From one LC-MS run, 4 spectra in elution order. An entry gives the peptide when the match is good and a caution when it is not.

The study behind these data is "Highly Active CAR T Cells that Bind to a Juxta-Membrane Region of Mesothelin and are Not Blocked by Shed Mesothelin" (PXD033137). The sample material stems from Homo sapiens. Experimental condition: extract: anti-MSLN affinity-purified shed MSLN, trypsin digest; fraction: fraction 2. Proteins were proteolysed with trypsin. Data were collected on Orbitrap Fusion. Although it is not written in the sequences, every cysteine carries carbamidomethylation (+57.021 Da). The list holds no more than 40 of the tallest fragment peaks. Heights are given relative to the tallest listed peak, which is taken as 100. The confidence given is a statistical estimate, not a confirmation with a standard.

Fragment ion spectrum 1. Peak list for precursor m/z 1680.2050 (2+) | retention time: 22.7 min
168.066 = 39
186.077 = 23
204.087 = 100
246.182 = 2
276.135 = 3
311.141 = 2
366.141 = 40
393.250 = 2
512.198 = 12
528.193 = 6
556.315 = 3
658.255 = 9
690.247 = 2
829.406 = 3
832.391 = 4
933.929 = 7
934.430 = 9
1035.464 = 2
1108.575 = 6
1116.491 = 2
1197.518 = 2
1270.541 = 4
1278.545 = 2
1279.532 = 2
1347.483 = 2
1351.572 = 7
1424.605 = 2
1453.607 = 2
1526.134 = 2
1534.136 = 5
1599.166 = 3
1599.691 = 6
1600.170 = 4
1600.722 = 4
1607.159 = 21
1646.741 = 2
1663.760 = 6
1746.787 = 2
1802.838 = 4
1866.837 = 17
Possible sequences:
1) LAFQNM(+15.99)NGSEYFVK with an N-glycan of about 1696 Da, composition not settled (confidence 0.90)
Labelled peaks: 204.09: ox HexNAc, 366.14: ox HexHexNAc, 168.07: ox HexNAc-2H2O, 186.08: ox HexNAc-H2O, 1866.84: Y1, 512.20: ox HexHexNAcFuc, 934.43: Y1^2 13C, 933.93: Y1^2, 1663.76: Y0, 528.19: ox Hex2HexNAc, 832.39: Y0^2, 829.41: y7, 276.14: FQ internal, 556.32: y4, 393.25: y3, 246.18: y2, 1035.46: Y2^2, 1197.52: Y4^2, 311.14: YF internal, 1278.55: Y5^2, 1116.49: Y3^2

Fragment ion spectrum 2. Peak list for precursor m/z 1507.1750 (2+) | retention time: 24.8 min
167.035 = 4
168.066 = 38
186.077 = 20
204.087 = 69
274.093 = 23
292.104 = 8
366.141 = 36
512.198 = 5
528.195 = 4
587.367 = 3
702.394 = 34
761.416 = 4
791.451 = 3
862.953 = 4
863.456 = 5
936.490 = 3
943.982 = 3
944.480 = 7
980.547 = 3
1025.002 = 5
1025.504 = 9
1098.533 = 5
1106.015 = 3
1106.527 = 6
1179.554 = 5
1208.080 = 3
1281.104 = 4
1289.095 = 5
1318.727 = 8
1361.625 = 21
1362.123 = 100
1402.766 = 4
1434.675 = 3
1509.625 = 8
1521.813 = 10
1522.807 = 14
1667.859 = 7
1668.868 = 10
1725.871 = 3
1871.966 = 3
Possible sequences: not identified

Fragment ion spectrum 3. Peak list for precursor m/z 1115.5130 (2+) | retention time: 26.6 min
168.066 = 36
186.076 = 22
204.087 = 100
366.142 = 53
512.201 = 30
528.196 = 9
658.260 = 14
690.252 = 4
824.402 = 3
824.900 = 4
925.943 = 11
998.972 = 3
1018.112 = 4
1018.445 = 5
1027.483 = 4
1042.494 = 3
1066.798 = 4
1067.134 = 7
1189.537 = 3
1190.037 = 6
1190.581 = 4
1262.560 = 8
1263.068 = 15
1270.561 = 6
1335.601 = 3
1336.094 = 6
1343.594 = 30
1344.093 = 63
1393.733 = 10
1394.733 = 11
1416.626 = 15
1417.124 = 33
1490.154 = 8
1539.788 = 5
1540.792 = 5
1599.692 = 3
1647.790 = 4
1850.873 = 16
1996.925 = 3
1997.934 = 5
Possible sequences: not identified

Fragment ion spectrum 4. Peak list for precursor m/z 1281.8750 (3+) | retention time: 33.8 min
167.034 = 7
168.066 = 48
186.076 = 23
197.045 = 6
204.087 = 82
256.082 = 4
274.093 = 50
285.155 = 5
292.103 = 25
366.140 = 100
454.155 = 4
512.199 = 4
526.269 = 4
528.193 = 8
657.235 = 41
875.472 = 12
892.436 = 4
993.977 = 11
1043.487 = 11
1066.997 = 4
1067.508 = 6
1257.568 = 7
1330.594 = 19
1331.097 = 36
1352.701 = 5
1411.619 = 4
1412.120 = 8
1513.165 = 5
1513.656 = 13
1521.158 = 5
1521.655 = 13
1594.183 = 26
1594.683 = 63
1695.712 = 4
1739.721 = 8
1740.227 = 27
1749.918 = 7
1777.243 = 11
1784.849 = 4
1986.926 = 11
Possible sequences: unknown